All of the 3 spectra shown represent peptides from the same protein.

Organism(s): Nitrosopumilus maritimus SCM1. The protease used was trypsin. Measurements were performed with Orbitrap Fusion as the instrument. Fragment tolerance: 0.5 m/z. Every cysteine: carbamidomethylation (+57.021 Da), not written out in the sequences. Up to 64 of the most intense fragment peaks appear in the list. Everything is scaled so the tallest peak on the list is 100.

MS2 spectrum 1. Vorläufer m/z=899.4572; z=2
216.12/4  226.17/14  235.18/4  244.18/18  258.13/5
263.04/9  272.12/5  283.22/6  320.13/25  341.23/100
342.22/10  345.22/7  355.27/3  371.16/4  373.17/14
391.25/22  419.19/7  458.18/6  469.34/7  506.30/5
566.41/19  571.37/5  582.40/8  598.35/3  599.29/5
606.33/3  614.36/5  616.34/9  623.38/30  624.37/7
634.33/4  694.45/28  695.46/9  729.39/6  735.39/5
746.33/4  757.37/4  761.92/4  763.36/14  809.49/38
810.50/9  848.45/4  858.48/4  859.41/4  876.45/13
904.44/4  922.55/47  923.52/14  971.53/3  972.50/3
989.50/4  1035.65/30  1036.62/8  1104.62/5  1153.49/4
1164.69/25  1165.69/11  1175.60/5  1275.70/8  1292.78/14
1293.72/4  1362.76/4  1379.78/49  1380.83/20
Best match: FDGVSQEIIDAGPKPPQ [almost certain, 99%]
Peaks accounted for: y2-H2O = 226.17; a2 = 235.18; y2 = 244.18; b2 = 263.04; b3 = 320.13; y3 = 341.23; a4 = 391.25; b4 = 419.19; y4 = 469.34; b5 = 506.30; y5 = 566.41; b6-H2O = 616.34; y6 = 623.38; y6 isotope = 624.37; b6 = 634.33; y7 = 694.45; y7 isotope = 695.46; a7 = 735.39; b7-NH3 = 746.33; b7 = 763.36; y8 = 809.49; y8 isotope = 810.50; a8 = 848.45; b8-H2O = 858.48; b8 = 876.45; y9-H2O = 904.44; y9 = 922.55; y9 isotope = 923.52; b9-H2O = 971.53; b9-NH3 = 972.50; b9 = 989.50; y10 = 1035.65; y10 isotope = 1036.62; b10 = 1104.62; y11 = 1164.69; y11 isotope = 1165.69; b11 = 1175.60; y12-NH3 = 1275.70; y12 = 1292.78; y12 isotope = 1293.72; y13-NH3 = 1362.76; y13 = 1379.78; y13 isotope = 1380.83

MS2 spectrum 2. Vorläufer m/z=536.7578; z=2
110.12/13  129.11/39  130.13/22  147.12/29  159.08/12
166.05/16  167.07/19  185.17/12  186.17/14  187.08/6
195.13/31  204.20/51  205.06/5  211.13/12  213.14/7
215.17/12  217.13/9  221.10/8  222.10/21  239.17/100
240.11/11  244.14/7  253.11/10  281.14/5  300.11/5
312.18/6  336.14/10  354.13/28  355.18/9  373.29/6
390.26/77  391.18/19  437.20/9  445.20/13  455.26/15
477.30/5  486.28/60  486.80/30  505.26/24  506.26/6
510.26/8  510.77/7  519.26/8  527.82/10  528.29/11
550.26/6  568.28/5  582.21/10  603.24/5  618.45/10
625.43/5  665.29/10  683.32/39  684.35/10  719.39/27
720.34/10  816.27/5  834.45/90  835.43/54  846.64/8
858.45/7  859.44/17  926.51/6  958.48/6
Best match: THDTIDWGK [almost certain, 99%]
Peaks accounted for: imm. H = 110.12; y1-H2O = 129.11; y1 = 147.12; imm. W = 159.08; y2-H2O = 186.17; y2 = 204.20; a2 = 211.13; b2-H2O = 221.10; b2 = 239.17; y4-H2O++ = 244.14; y4++ = 253.11; b3-H2O = 336.14; b3 = 354.13; b3 isotope = 355.18; y3-NH3 = 373.29; y3 = 390.26; y3 isotope = 391.18; b4-H2O = 437.20; b4 = 455.26; y8-H2O++ = 477.30; y8++ = 486.28; y4 = 505.26; y4 isotope = 506.26; parent-H2O++ = 527.82; b5-H2O = 550.26; b5 = 568.28; y5 = 618.45; b6-H2O = 665.29; b6 = 683.32; b6 isotope = 684.35; y6 = 719.39; y6 isotope = 720.34; y7 = 834.45; y7 isotope = 835.43; b8 = 926.51

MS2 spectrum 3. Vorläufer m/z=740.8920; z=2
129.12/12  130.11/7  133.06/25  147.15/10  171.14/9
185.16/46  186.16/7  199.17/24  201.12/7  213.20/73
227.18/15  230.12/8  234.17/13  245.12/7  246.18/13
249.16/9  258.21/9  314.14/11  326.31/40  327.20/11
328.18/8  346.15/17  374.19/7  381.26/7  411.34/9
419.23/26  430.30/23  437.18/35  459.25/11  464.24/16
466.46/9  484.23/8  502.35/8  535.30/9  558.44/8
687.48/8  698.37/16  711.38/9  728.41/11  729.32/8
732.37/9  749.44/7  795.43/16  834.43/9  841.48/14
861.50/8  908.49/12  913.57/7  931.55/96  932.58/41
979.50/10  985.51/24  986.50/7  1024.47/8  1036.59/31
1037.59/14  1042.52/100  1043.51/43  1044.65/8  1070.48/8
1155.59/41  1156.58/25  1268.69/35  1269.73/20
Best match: IVLIGGTEYAGEMK [almost certain, 99%]
Peaks accounted for: y1-H2O = 129.12; y1 = 147.15; a2 = 185.16; b2 = 213.20; b3 = 326.31; a4 = 411.34; y4 = 464.24; y9-H2O++ = 484.23; y5 = 535.30; y6 = 698.37; y9 = 985.51; y9 isotope = 986.50; y10-H2O = 1024.47; y10 = 1042.52; y10 isotope = 1043.51; y11 = 1155.59; y11 isotope = 1156.58; y12 = 1268.69; y12 isotope = 1269.73

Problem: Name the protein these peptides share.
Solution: Phosphoenolpyruvate carboxykinase (ATP) (pckA, A9A589).

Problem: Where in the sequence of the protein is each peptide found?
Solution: THDTIDWGK (42-50), IVLIGGTEYAGEMK (156-169), FDGVSQEIIDAGPKPPQ (483-499).

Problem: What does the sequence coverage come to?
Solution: The coverage comes to 40 of 499 residues, or 8%.